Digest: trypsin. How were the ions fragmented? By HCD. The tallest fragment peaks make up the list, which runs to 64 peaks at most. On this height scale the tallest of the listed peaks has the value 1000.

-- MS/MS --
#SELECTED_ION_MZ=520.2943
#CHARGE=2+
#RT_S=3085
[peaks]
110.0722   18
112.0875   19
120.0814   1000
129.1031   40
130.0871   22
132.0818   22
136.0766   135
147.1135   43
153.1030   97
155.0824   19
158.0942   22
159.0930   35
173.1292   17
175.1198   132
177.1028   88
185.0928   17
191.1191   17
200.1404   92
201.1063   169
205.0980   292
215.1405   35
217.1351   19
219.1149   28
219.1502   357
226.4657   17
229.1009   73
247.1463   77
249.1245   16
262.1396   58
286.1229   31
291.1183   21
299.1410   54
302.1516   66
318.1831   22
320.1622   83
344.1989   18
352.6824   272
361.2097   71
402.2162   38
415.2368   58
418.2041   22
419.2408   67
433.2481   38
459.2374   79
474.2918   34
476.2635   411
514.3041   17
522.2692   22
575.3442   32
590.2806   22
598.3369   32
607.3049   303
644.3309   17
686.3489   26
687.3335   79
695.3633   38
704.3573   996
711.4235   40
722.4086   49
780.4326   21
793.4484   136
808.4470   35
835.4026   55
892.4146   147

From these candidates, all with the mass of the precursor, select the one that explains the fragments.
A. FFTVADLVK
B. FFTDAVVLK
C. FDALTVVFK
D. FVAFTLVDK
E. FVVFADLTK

Candidate D: FVAFTLVDK. Matched b and y ions: 2 for A, 1 for B, 1 for C, 9 for D and 4 for E.

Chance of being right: 99%
Ion assignments:
120.0814 imm F
219.1502 a2+
793.4484 y7+
320.1622 internal AFT
247.1463 b2+
361.2097 y3+
302.1516 internal AFT-H2O
262.1396 y2+
722.4086 y6+
147.1135 y1+
129.1031 y1-H2O+
433.2481 internal AFTL
474.2918 y4+
575.3442 y5+
318.1831 b3+
130.0871 y1-NH3+
Probable second peptide in the scan: FGMPMGPFR (2+, m/z 520.25): y1+ 175.1198, b2+ 205.0980, y3+ 419.2408, y4+ 476.2635, y5+ 607.3049, y6+ 704.3573, y7+ 835.4026, y8+ 892.4146